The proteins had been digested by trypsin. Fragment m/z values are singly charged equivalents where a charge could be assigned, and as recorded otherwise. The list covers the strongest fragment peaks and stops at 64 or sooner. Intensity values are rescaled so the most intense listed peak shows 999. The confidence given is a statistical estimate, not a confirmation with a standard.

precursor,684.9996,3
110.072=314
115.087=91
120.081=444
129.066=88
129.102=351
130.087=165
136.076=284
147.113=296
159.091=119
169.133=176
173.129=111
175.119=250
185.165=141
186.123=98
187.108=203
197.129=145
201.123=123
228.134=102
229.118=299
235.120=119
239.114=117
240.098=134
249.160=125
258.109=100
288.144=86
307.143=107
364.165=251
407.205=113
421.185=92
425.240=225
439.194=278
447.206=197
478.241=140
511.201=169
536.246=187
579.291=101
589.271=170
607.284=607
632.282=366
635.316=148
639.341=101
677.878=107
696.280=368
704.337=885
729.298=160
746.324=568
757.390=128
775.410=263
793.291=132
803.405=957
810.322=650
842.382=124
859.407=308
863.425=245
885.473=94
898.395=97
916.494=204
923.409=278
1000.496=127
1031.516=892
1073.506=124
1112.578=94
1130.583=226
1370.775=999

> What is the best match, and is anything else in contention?
APHTAEPVIDVINGQM(+15.99)GC(+57.02)K
Chance of being right: 99%

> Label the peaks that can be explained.
y1 +K: 147.113
y2 +C(+57.02): 307.143
y3 +G: 364.165
y4 +M(+15.99): 511.201
y6 +GQ: 696.280
y7 +N: 810.322
y8 +I: 923.409
b4: 407.205
b5 +A: 478.241
b6 +E: 607.284
b7 +P: 704.337
b8 +V: 803.405
b9 +I: 916.494
b10 +D: 1031.516
b11 +V: 1130.583
y1-H2O: 129.102
y1-NH3: 130.087
y4-CH4SO: 447.206
y6-CH4SO: 632.282
y7-CH4SO: 746.324
y7-NH3: 793.291
y8-CH4SO: 859.407
y10-CH4SO: 1073.506
b3-H2O: 288.144
b6-H2O: 589.271
b11-H2O: 1112.578
a6: 579.291
a8: 775.410
int(PV-CO): 169.133
int(PV): 197.129
int(ID-CO): 201.123
int(IN): 228.134
int(ID): 229.118
int(PH): 235.120
int(HT): 239.114
int(PVID): 425.240
int(HTAE): 439.194
int(PHTAE): 536.246
imm. H: 110.072

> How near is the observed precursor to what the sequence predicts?
Calculated m/z: 684.9996; error: +0.1 ppm.

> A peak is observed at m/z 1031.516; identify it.
m/z 1031.516: b10, the first 10 residues (APHTAEPVID), charge 1+.